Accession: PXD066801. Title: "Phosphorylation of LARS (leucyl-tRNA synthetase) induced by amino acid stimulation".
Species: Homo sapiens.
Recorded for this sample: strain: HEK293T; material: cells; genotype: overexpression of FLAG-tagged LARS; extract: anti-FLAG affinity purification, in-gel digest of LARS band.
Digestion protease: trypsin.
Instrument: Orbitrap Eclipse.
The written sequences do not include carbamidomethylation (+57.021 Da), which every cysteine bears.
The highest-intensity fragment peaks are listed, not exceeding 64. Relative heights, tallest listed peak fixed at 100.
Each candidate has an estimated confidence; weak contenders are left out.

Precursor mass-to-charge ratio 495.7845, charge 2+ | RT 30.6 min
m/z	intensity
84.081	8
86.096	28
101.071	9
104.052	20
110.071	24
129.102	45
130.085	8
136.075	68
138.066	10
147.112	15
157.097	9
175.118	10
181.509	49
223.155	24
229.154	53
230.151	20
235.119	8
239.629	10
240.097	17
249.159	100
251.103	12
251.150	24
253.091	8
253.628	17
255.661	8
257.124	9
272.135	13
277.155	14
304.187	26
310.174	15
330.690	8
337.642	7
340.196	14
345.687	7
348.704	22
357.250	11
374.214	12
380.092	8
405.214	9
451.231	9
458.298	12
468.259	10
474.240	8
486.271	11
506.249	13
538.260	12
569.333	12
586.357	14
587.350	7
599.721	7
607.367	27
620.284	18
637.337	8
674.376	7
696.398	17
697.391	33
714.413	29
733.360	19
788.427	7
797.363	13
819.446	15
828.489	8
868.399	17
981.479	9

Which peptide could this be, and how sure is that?
YIQQTKPL (prob. 0.99)

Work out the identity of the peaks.
229.154 is y2 +PL, 357.250 is y3 +K, 458.298 is y4 +T, 586.357 is y5 +Q, 714.413 is y6 +Q, 277.155 is b2 +YI, 405.214 is b3 +Q, 569.333 is y5-NH3, 696.398 is y6-H2O, 697.391 is y6-NH3, 348.704 is y6-H2O++, 249.159 is a2, 486.271 is internal-QQTK, 84.081 is immonium K-NH3, 86.096 is immonium L/I, 101.071 is immonium Q, 136.075 is immonium Y

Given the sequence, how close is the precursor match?
The calculated value is m/z 495.7846, and the resulting error is -0.1 ppm.